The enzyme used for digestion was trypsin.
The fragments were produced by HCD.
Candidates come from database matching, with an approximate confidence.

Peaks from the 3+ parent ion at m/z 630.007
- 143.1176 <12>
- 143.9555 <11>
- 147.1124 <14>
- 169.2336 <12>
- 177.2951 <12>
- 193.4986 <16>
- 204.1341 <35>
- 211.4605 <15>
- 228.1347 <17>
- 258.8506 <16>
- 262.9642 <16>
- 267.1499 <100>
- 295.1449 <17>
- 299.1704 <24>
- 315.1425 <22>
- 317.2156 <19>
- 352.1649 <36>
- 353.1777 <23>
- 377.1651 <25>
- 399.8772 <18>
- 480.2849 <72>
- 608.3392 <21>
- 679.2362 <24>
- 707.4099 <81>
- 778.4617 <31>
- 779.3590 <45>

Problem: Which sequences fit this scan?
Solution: FFGLVDGLNFAVQYLGK, probability 0.99

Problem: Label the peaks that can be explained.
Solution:
267.1499 → a2+
707.4099 → y6+
480.2849 → y4+
352.1649 → b3+
204.1341 → y2+
299.1704 → internal AVQ
608.3392 → y5+
317.2156 → y3+
295.1449 → b2+
228.1347 → internal LN
147.1124 → y1+